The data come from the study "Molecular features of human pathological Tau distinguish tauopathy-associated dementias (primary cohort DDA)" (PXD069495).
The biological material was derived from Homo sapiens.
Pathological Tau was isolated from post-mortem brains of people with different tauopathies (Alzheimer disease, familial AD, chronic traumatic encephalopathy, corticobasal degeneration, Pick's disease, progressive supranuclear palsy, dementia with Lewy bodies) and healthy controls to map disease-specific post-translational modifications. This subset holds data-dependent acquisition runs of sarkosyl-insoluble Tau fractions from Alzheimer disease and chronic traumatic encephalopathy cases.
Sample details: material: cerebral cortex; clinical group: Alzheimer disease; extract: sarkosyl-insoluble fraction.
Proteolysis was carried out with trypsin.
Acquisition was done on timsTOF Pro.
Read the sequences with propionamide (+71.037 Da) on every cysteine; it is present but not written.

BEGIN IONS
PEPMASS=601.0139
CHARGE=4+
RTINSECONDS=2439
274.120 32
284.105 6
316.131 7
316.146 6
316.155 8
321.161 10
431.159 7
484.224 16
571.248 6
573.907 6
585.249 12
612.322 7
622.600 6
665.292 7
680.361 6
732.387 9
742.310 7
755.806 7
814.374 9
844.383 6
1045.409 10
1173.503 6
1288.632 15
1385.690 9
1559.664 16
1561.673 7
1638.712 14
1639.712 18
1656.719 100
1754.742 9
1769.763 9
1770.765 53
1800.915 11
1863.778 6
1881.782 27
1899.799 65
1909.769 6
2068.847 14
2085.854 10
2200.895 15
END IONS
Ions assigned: y2 321.161, y3 484.224, y4 612.322, y6 814.374, y10++ 665.292, y12 1559.664, y13 1656.719, y14 1770.765, y15 1899.799, y16 2085.854, y17 2200.895, b3 316.146, y13-H2O 1638.712, y13-NH3 1639.712, y15-H2O 1881.782, y16-NH3 2068.847, internal WE 316.131, internal DWE 431.159
Best hit: SLDWENPTEREDDSDKYCK
Match confidence: confident, 99%
Modifications: only the fixed ones; Formula: C100H149N27O40S; Mass error: +3.7 ppm; Cleavages seen: 11 of 18; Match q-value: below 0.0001; Source protein: Glycogen debranching enzyme (AGL, P35573); Protein positions: 64-82; Taxon: Homo sapiens; Order not shown by the fragments: S1-L2, T8-E9, R10-D13, S14-D15, C18-K19